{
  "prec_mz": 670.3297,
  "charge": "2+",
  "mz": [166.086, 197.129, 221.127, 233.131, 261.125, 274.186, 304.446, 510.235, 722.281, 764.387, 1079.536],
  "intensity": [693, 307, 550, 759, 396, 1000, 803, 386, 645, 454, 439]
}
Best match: M[Oxidation]LSLDFLDDVR, fairly confident
Modifications: oxidation on M1 | Mass error: -3.1 ppm | Bonds covered: 3 of 10 | From protein: Signal peptidase complex catalytic subunit SEC11A (SEC11A, P67812) | Precursor neutral mass: 1338.645 Da
What each peak is:
b2-CH4SO+ 197.129
a2+ 233.131
b2+ 261.125
y2+ 274.186
y6+ 764.387
y9+ 1079.536

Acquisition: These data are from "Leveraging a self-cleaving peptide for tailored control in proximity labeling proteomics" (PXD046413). Material from Homo sapiens was analysed. Sample details: material: cells; extract: streptavidin pull-down of biotinylated proteins. Digested with trypsin. The experiment used Q Exactive HF as its mass spectrometer. The peak lists were processed by MaxQuant, which moves fragments of known charge to their 1+ m/z.